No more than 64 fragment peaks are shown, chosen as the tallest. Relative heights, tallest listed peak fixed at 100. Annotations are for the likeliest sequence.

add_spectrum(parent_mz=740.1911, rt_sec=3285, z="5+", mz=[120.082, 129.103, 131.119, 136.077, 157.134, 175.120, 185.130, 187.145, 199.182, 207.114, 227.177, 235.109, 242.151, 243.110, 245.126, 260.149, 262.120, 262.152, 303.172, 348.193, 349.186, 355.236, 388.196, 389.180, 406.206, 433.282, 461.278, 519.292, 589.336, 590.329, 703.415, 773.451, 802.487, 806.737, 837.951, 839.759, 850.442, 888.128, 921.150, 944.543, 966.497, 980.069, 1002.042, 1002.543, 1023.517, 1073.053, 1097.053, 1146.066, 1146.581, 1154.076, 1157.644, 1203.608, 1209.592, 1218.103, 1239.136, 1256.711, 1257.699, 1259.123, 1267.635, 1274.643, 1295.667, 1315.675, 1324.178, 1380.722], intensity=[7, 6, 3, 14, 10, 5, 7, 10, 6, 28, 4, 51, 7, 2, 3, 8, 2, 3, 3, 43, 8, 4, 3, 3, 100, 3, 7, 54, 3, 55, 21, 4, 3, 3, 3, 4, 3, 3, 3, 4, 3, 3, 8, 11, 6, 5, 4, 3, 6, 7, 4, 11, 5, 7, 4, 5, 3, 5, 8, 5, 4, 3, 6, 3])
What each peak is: 175.12 = y1+, 262.15 = y2+, 349.19 = y3+, 406.21 = y4+, 519.29 = y5+, 260.15 = y5++, 590.33 = y6+, 703.42 = y7+, 802.49 = y8+, 980.07 = y19++, 235.11 = b2+, 348.19 = b3+, 461.28 = b4+, 589.34 = b5+, 850.44 = b7+, 245.13 = y2-NH3+, 388.20 = y4-H2O+, 389.18 = y4-NH3+, 1146.07 = b20-NH3++, 207.11 = a2+, 433.28 = a4+, 157.13 = internal LA-CO, 185.13 = internal LA, 199.18 = internal LL-CO, 227.18 = internal LL, 242.15 = internal LQ, 243.11 = internal QN, 262.12 = internal NF, 355.24 = internal LLQ, 120.08 = Imm-F, 136.08 = Imm-Y
Top candidate: AYLLQNFNEEGTTEKPSKEKLQGFAAVLAIGSSR
Confidence: 90%
Molecular formula: C164H262N44O53
Theoretical neutral mass: 3695.9159 Da
Mass error: +0.9 ppm
Matched intensity: 74%
Bond coverage: 14 of 33
Precursor neutral mass: 3695.919 Da

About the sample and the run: Proteolysis: trypsin. The peptide ions were fragmented by HCD; the mass spectrometer was Orbitrap Exploris 480.